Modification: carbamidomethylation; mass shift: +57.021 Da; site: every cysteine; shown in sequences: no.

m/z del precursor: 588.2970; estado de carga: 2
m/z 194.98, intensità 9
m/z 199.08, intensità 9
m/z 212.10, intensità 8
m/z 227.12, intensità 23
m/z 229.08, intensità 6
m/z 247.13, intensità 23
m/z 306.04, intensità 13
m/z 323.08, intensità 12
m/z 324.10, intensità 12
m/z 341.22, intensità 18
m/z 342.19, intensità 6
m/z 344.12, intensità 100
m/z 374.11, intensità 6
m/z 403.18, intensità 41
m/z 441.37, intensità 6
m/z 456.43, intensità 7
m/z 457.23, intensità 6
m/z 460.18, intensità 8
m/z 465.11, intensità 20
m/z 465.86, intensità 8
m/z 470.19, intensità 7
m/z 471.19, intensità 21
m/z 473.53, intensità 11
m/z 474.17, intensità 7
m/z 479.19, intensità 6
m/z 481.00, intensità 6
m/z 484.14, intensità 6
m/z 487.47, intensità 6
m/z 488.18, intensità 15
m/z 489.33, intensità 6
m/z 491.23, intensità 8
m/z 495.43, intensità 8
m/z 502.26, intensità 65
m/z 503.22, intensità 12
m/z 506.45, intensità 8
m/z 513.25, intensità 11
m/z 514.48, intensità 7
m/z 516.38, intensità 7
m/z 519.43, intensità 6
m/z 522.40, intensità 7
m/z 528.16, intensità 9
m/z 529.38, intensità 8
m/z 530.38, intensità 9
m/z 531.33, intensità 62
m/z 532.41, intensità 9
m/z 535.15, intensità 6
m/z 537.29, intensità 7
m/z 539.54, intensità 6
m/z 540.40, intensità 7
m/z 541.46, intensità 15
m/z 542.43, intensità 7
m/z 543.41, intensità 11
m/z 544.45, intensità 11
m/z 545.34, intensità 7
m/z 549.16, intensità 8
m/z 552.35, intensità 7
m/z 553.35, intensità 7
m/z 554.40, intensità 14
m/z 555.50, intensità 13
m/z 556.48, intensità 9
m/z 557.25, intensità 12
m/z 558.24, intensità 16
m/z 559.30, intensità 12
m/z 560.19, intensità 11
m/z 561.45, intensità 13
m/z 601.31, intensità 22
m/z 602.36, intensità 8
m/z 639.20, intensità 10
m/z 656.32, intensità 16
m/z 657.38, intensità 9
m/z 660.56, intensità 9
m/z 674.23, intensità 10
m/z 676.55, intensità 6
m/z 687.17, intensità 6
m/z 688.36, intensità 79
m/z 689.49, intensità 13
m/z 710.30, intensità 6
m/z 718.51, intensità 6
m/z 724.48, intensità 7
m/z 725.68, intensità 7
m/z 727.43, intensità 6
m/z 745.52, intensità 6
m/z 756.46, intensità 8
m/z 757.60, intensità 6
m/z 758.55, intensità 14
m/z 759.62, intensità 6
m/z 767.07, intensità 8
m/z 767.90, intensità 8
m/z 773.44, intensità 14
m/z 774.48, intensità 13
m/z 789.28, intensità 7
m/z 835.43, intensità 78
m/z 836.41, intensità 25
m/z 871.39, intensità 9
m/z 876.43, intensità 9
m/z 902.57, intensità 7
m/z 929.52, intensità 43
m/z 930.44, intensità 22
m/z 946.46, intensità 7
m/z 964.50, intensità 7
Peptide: NPEFSVVRPM
Confidence: 99%
Modifications: none; Precursor mass error: -0.9 ppm; Explained intensity: 51%; Bonds covered: 8 of 9; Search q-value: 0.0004; From protein: 16S rRNA (Guanine(966)-N(2))-methyltransferase RsmD (mhp228, Q601H4); Organism: Mesomycoplasma hyopneumoniae; Order taken from the database: P9-M10
Ion assignments: 688.36: y6 | 835.43: y7 | 502.26: y4 | 531.33: y9++ | 929.52: b8 | 403.18: y3 | 836.41: y7 M+1 | 247.13: y2 | 601.31: y5 | 930.44: b8 M+1 | 471.19: b4-NH3 | 341.22: b3 | 558.24: b5-NH3 | 656.32: b6-H2O | 488.18: b4 | 773.44: b7 | 689.49: y6 M+1 | 324.10: b3-NH3 | 557.25: b5-H2O | 503.22: y4 M+1 | 323.08: b3-H2O | 674.23: b6 | 657.38: b6-H2O M+1 | 194.98: b2-NH3 | 212.10: b2 | 602.36: y5 M+1 | 460.18: a4 | 470.19: b4-H2O | 946.46: y8-H2O | 964.50: y8 | 489.33: b4 M+1 | 229.08: y2-H2O

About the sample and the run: Organisms in this study: Mesomycoplasma hyopneumoniae 232 and Mycoplasma feriruminatoris. Digestion was done with trypsin. Note that the data were acquired on LTQ Orbitrap Velos with CID fragmentation. The fragment scans are low resolution (about ±0.5 m/z).